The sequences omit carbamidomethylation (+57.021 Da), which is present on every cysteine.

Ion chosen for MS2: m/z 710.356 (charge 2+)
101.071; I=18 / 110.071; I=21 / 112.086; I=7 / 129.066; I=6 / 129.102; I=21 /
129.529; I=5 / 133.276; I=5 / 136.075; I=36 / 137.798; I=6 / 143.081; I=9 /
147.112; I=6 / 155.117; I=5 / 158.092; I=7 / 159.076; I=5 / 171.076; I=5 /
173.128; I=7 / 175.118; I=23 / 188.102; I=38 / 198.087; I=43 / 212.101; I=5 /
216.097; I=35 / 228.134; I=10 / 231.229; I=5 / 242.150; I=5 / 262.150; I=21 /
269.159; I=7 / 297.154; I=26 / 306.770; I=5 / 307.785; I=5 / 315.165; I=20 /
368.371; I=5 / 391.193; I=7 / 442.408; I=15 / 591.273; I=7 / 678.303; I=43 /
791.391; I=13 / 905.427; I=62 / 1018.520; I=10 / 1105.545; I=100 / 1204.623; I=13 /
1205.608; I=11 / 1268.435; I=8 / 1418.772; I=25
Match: NTVSLNLSAEESR, probability 0.99
Mods: none; Formula: C57H98N18O24; Calculated mass: 1418.7001 Da; Matched intensity: 67%; Cleavages seen: 10 of 12; Protein: Aldehyde oxidase/xanthine dehydrogenase a/b hammerhead domain-containing protein (HMPREF9195_01688, A0AA87NQ87); Precursor neutral mass: 1418.697 Da; Residues the ladder does not order: N1-T2, A9-E10
Explained peaks: 175.118 y1, 262.150 y2, 391.193 y3, 591.273 y5, 678.303 y6, 791.391 y7, 905.427 y8, 1018.520 y9, 1105.545 y10, 1204.623 y11, 216.097 b2, 315.165 b3, 158.092 y1-NH3, 198.087 b2-H2O, 297.154 b3-H2O, 188.102 a2, 159.076 int(SA), 228.134 int(LN), 112.086 Imm-R-NH3

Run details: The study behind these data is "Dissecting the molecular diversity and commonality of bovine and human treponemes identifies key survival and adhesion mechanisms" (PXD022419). Conditions of this sample: material: cell pellet. Digestion enzyme: trypsin. MS instrument: Q Exactive.